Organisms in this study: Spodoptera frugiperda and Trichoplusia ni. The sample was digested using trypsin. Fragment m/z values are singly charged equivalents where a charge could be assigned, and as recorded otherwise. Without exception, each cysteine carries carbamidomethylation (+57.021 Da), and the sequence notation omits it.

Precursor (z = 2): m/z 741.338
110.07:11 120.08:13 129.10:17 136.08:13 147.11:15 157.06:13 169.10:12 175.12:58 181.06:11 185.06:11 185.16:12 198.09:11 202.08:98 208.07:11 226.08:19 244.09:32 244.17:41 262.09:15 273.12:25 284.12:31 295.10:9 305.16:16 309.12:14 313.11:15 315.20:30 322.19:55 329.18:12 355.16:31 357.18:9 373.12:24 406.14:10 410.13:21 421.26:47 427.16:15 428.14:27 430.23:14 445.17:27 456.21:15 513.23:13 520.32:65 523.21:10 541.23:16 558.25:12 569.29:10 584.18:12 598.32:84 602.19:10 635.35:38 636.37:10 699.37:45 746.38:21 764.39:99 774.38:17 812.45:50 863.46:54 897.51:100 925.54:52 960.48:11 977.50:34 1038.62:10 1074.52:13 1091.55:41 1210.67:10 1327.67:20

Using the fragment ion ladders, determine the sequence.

Precursor m/z = 741.338, charge = 2+, neutral mass = 1480.661 Da.

y series read C-terminus first; origin at water plus a proton (19.018):
y1 175.12: +156.10 = R
y2 322.19: +147.07 = F
y3 421.26: +99.07 = V
y4 520.32: +99.06 = V
y5 635.35: +115.03 = D
y6 764.39: +129.04 = E
y7 863.46: +99.07 = V
y8 977.50: +114.04 = N
y9 1091.55: +114.05 = N
Delta (MH+ - last y): 390.12 = residues left unassigned

Result: [390.12]NNVEDVVFR, incomplete where a mass is shown.

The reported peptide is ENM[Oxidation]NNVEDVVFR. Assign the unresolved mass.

390.12 = ENM[Oxidation] (calculated 390.121)
Total: 1480.662 Da calculated, 1480.661 Da from the precursor.

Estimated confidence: very strong
Assigned peaks: {"120.08": "Imm-F", "175.12": "y1", "226.08": "b2-H2O", "244.09": "b2", "305.16": "y2-NH3", "322.19": "y2", "373.12": "b3-H2O", "421.26": "y3", "520.32": "y4", "602.19": "b5-NH3", "635.35": "y5", "746.38": "y6-H2O", "764.39": "y6", "863.46": "y7", "960.48": "y8-NH3", "977.50": "y8", "1074.52": "y9-NH3", "1091.55": "y9"}